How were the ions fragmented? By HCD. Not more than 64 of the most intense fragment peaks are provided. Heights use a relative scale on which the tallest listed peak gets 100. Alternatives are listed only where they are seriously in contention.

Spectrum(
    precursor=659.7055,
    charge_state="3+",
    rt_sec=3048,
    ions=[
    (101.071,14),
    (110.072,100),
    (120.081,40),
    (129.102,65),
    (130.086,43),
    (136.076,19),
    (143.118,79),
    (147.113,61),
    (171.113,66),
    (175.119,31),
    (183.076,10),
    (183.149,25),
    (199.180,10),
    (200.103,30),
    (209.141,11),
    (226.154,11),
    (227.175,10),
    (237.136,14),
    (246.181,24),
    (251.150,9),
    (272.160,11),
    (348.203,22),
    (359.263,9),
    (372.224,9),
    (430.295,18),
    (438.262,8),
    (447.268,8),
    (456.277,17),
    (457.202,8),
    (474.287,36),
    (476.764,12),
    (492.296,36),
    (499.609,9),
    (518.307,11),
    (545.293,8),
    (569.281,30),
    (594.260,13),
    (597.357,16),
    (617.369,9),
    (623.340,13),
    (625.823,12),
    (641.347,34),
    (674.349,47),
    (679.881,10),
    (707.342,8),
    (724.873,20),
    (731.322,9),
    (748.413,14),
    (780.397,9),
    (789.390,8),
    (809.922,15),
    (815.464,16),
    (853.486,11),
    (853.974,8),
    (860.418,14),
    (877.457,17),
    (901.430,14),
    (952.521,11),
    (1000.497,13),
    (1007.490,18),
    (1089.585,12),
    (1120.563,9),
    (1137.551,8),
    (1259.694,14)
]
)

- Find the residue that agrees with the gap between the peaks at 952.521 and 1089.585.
  Gap of 137.064 observed, consistent with residue mass 137.059 for histidine (H).

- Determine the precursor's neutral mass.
  Result 1976.095 Da; calc: (m/z − 1.00728) × 3.

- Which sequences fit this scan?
  GLTPLHVAVHHNNLDIVK, 99%

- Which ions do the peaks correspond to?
  110.072 -> imm. H; 129.102 -> y1-18; 130.086 -> y1-17; 143.118 -> a2; 147.113 -> y1; 171.113 -> b2; 209.141 -> HV-28 internal; 237.136 -> HV internal; 246.181 -> y2; 251.150 -> LH internal; 272.160 -> b3; 348.203 -> PLH internal; 359.263 -> y3; 447.268 -> PLHV internal; 456.277 -> y4-18; 457.202 -> NNLD internal; 474.287 -> y4; 476.764 -> y8^2+; 518.307 -> PLHVA internal; 545.293 -> y9^2+; 679.881 -> y12^2+; 748.413 -> y13^2+; 809.922 -> b15^2+; 815.464 -> y7; 853.486 -> y15^2+; 952.521 -> y8; 1089.585 -> y9; 1259.694 -> y11

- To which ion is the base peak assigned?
  The ion imm. H gives the peak at m/z 110.072; it corresponds to the immonium ion of histidine.

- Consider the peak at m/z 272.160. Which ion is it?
  Peak at m/z 272.160, assigned b3: the first 3 residues (GLT), charge 1+.